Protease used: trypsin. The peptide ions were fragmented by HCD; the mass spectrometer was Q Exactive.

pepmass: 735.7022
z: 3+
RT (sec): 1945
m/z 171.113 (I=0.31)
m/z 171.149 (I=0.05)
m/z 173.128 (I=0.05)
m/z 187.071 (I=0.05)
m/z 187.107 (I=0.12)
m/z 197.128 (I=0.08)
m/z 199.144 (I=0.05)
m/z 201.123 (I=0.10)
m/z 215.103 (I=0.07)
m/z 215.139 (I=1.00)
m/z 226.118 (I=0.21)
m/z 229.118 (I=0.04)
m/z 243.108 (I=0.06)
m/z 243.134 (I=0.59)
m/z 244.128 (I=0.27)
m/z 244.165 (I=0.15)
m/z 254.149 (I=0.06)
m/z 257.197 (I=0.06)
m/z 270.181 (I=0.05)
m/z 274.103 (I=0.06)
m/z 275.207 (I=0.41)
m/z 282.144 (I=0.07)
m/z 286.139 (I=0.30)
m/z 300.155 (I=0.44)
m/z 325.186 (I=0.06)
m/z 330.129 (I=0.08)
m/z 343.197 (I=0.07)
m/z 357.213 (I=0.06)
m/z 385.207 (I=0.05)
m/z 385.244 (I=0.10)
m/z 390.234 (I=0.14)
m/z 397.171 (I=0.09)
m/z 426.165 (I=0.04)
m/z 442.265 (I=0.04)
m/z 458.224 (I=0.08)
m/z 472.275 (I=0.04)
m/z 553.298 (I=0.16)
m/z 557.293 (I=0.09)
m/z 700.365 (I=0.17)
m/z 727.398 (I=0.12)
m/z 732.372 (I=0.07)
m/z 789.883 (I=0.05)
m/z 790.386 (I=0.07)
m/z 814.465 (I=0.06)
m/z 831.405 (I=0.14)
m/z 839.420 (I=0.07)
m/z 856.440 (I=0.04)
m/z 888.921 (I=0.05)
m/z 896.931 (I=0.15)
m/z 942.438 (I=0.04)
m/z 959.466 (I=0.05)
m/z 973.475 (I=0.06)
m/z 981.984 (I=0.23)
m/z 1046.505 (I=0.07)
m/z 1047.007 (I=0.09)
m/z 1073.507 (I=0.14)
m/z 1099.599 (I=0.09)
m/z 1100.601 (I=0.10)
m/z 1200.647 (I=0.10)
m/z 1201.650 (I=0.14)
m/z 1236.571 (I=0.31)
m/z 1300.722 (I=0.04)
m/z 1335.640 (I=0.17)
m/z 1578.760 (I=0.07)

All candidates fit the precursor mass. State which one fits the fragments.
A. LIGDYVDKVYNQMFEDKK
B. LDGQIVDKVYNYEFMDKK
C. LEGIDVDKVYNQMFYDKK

C; LEGIDVDKVYNQMFYDKK. b and y ions that find a matching peak: 3 for A, 6 for B and 18 for C.

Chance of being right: 99%
Peaks accounted for:
215.139	a2
243.134	b2
300.155	b3
275.207	y2
171.113	GI internal
1236.571	y9
286.139	GID internal
244.128	DK internal
981.984	y16^2
700.365	y5
1335.640	y10
553.298	y4
896.931	y14^2
831.405	y6
390.234	y3
1073.507	y8
187.107	y3-17^2
201.123	ID-28 internal
1047.007	y17^2 isotope
330.129	DVD internal
458.224	DVDK internal
1578.760	y12
839.420	y13^2
215.103	DV internal
343.197	VDK internal
732.372	y11^2
282.144	b3-18
790.386	y12^2 isotope
1046.505	y17^2
973.475	y16-17^2
257.197	y2-18
243.108	NQ internal
959.466	y7
789.883	y12^2
385.207	GIDV internal
187.071	EG internal
229.118	ID internal
442.265	VDKV internal
426.165	FYD internal
942.438	y7-17